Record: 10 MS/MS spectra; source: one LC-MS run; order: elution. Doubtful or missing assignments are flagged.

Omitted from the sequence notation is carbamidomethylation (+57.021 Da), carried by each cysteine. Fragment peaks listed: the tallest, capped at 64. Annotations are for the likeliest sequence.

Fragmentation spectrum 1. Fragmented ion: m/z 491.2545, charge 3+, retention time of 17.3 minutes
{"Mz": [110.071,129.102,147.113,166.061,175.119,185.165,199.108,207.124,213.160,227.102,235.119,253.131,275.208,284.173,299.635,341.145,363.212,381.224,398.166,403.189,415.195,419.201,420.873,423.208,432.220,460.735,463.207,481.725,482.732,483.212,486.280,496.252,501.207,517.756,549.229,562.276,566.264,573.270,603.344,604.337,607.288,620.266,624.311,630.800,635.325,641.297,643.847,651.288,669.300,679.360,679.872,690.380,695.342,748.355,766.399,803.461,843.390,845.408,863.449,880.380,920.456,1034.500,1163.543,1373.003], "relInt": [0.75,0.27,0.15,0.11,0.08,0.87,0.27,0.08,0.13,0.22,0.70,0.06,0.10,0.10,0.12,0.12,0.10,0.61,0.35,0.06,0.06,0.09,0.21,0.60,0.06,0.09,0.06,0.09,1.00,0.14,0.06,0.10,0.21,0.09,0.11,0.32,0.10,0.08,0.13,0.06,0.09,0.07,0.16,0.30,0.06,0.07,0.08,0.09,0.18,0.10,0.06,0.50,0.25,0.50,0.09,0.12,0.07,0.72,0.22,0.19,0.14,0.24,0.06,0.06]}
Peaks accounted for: no ion series assigned
Peptide: unknown

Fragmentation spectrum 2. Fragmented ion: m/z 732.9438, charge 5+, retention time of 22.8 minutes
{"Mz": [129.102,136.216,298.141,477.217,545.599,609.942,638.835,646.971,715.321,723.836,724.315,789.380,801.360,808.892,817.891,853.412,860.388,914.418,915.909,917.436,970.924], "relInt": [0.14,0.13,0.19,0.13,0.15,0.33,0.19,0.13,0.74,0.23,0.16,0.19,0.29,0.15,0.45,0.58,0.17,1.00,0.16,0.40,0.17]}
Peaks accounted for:
860.388	y7
715.321	y13(2+)
477.217	y13(3+)
801.360	y15(2+) +AT
914.418	y17(2+) +PE
609.942	y17(3+)
638.835	b12(2+)
789.380	b15(2+) +EGN(+0.98)
817.891	b16(2+) +G
545.599	b16(3+)
853.412	b17(2+) +A
917.436	b18(2+) +Q
129.102	y1-18
808.892	b16-18(2+)
298.141	internal PAE
Peptide: APRVPQESKDPAEGN(+0.98)GAQPEATPGDGDKPEETQEK
Confidence: 50%
Alternative assignments: something unlisted - 50%

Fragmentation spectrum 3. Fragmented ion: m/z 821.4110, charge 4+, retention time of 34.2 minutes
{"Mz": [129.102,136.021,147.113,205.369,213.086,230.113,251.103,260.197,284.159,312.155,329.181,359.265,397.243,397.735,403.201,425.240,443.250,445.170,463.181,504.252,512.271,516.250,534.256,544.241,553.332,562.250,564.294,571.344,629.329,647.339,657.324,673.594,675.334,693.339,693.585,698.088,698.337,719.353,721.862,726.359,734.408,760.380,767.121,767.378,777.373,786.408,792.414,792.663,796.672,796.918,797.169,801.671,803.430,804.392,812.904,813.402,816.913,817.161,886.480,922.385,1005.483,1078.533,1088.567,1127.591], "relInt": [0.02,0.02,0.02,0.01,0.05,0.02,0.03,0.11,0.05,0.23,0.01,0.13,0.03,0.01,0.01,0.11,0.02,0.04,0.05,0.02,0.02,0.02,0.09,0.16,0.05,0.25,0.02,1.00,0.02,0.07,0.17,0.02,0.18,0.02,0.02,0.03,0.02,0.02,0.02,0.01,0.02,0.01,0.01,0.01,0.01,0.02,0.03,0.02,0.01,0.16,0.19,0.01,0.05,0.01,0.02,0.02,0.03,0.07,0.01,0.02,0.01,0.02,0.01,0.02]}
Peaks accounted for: no ion series assigned
Peptide: not identified

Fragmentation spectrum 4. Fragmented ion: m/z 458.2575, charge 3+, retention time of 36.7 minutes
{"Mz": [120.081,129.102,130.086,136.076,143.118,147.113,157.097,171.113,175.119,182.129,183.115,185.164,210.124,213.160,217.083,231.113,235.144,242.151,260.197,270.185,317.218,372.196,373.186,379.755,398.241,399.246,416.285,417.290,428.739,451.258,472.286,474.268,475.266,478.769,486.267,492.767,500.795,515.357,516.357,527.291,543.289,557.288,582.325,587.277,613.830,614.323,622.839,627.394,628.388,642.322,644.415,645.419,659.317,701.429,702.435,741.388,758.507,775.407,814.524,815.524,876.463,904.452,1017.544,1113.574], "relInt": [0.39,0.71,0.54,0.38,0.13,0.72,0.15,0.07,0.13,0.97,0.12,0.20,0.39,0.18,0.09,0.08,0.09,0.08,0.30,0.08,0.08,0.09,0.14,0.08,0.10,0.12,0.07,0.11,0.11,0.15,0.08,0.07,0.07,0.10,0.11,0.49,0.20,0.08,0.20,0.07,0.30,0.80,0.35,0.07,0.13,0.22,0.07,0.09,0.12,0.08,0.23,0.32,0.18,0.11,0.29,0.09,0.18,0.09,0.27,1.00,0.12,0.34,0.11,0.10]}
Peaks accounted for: no ion series assigned
Peptide: none found

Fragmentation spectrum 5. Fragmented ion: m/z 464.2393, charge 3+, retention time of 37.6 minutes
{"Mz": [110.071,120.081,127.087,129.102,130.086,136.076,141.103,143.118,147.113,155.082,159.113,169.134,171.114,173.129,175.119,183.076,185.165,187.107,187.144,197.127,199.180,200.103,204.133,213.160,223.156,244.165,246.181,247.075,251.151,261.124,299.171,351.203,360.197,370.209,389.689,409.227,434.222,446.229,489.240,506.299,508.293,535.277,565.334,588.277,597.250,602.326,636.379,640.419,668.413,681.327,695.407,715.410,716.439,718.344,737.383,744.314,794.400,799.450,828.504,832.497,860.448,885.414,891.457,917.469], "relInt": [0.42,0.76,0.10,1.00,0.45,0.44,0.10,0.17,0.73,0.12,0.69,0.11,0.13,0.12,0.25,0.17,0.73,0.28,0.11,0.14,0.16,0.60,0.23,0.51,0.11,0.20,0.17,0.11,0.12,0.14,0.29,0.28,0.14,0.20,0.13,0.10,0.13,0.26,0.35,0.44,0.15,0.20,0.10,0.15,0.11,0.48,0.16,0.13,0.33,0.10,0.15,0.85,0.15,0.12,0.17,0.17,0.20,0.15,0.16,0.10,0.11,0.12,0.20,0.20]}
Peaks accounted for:
147.113	y1 +K
246.181	y2 +V
506.299	y4 +PY
860.448	y8
917.469	y9 +G
588.277	b6
885.414	b9 +LS(-18.01)D
129.102	y1-18
130.086	y1-17
136.076	imm(Y)
Peptide: KMDVGGLS(-18.01)DPYVK
Confidence: 50%
Alternative assignments: KMDVGGLSD(-18.01)PYVK - 40%
The doubt is over which residue is modified.

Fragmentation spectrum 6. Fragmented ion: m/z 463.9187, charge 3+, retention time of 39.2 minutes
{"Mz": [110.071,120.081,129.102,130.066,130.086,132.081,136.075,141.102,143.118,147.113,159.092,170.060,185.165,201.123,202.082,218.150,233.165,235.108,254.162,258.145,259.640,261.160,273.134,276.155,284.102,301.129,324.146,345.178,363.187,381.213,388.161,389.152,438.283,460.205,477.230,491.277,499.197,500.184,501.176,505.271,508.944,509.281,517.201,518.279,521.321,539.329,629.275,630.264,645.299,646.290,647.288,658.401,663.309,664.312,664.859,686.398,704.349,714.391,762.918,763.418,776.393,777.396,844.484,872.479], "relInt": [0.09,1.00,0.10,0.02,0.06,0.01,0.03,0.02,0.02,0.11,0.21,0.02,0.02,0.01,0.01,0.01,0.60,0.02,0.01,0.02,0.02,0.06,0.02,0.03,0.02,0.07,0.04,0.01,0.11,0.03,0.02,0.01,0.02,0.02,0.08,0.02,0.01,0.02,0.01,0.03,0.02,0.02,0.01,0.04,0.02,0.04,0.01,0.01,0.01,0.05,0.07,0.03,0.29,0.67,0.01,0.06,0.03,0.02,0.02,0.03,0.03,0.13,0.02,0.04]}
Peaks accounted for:
147.113	y1 +K
218.150	y2 +A
381.213	y3 +Y
259.640	y4(2+) +H
704.349	y5 +W
254.162	b2 +PR
438.283	b4 +LA
539.329	b5 +T
686.398	b6 +F
872.479	b7 +W
505.271	b8(2+) +H
129.102	y1-18
130.086	y1-17
201.123	y2-17
521.321	b5-18
261.160	b5-18(2+)
658.401	a6
844.484	a7
235.108	internal YA
273.134	internal HY-28
301.129	internal HY
324.146	internal WH
110.071	imm(H)
120.081	imm(F)
136.075	imm(Y)
159.092	imm(W)
Peptide: PRLATFWHYAK
Confidence: 99%
Alternative assignments: n/a

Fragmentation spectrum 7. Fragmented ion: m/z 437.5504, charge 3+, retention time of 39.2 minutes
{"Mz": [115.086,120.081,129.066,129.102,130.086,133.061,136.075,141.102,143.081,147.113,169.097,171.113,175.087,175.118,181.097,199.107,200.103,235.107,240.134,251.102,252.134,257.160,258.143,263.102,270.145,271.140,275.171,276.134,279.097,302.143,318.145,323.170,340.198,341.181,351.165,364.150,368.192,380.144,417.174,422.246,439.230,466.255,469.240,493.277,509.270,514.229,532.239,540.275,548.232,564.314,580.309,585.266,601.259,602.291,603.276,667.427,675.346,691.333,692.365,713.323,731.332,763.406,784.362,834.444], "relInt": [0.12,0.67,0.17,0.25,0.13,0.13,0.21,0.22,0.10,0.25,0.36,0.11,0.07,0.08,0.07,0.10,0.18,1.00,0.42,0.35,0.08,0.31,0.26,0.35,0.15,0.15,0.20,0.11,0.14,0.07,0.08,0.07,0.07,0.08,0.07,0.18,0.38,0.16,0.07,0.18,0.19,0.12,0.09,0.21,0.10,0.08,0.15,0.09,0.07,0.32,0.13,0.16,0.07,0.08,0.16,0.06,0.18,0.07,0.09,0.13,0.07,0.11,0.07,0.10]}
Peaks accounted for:
147.113	y1 +K
275.171	y2 +Q
422.246	y3 +F
493.277	y4 +A
564.314	y5 +A
692.365	y6 +Q
763.406	y7 +A
834.444	y8 +A
263.102	b2 +DF
364.150	b3 +T
548.232	b5 +P(+15.99)A
129.102	y1-18
130.086	y1-17
257.160	y2-18
258.143	y2-17
675.346	y6-17
601.259	b6-18
235.107	a2
271.140	internal AAQ
120.081	imm(F)
Peptide: DFTP(+15.99)AAQAAFQK
Confidence: 55%
Alternative assignments: something unlisted - 45%

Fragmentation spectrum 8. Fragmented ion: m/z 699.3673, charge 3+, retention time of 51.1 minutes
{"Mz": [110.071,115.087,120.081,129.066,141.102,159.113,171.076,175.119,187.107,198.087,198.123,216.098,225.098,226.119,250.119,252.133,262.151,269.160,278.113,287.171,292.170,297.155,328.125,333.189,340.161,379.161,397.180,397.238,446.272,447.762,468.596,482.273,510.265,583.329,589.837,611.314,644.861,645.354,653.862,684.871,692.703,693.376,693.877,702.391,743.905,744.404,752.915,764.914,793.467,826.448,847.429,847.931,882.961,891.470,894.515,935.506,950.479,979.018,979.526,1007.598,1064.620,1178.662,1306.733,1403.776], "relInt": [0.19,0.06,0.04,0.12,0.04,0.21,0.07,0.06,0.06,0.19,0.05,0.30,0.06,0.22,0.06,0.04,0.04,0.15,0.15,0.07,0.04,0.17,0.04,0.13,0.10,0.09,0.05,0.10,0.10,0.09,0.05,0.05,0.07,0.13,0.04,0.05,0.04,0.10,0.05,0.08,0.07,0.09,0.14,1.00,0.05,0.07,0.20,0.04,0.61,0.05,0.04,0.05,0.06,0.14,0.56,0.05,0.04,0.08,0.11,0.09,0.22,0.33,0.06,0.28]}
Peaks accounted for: no ion series assigned
Peptide: unidentified

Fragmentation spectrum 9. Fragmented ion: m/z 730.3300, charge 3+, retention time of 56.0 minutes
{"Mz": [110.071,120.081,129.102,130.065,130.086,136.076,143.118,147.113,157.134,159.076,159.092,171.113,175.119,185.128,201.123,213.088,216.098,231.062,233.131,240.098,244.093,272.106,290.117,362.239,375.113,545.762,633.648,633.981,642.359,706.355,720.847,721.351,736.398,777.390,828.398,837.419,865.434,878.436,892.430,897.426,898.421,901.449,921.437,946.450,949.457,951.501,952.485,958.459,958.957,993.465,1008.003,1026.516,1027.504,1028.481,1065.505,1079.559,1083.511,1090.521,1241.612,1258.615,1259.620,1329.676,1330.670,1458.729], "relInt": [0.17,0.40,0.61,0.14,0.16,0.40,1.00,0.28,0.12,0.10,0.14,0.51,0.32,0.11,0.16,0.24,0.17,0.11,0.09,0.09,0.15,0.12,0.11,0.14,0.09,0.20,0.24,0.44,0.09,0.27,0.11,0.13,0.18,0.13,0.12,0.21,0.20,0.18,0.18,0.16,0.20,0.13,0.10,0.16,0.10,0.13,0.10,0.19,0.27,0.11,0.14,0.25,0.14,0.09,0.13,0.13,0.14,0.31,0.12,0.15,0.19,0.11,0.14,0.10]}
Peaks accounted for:
175.119	y1 +R
706.355	y6
777.390	y7 +A
878.436	y8 +T
993.465	y9 +D
1090.521	y10 +P
545.762	y10(2+)
159.076	b2 +AS
290.117	b3 +M
642.359	y6-64
1026.516	y10-64
272.106	b3-18
136.076	imm(Y)
Peptide: ASMMYLENGTPDTAAM(+15.99)ALER with an M+1 precursor
Confidence: 85%
Alternative assignments: something unlisted - 15%

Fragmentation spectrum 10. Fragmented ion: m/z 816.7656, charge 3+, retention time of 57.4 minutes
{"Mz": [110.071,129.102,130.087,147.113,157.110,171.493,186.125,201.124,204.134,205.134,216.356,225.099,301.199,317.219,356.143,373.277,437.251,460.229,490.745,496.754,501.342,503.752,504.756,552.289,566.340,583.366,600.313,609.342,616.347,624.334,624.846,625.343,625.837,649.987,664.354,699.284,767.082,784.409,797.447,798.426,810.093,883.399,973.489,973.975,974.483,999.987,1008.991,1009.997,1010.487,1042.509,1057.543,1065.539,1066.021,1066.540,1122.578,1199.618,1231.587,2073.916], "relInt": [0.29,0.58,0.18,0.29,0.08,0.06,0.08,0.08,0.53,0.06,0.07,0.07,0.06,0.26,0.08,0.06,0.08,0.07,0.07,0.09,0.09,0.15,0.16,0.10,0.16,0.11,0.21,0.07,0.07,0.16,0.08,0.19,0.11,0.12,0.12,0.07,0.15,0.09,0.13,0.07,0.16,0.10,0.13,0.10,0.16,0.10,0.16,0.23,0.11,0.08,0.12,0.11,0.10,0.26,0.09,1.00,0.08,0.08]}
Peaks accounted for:
147.113	y1 +K
204.134	y2 +G
317.219	y3 +L
501.342	y5 +AL
1199.618	y11
600.313	y11(2+)
664.354	y12(2+) +K
566.340	b5
784.409	b6 +W(+31.99)
504.756	b8(2+) +HS
625.343	b10(2+) +LK
974.483	b16(2+)
1009.997	b17(2+) +A
1066.540	b18(2+) +L
129.102	y1-18
130.087	y1-17
186.125	y2-18
552.289	b9-18(2+)
1057.543	b18-18(2+)
201.124	internal SL
225.099	internal HS
356.143	internal PEE
699.284	internal PEEEVD
110.071	imm(H)
Peptide: RPIAQW(+31.99)HSLKPEEEVDALLGK
Confidence: 90%
Alternative assignments: n/a

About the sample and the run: Species in the dataset: Homo sapiens and Mus musculus. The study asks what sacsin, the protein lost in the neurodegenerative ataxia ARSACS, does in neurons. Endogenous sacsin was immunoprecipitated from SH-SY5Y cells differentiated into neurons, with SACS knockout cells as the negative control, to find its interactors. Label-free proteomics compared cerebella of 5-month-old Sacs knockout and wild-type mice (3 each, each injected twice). Conditions of this sample: strain: C57BL/6; material: cerebellum; genotype: Sacs knockout; extract: whole tissue lysate (8 M urea); method: Orbitrap Exploris 480. The proteins had been digested by trypsin. These are HCD spectra.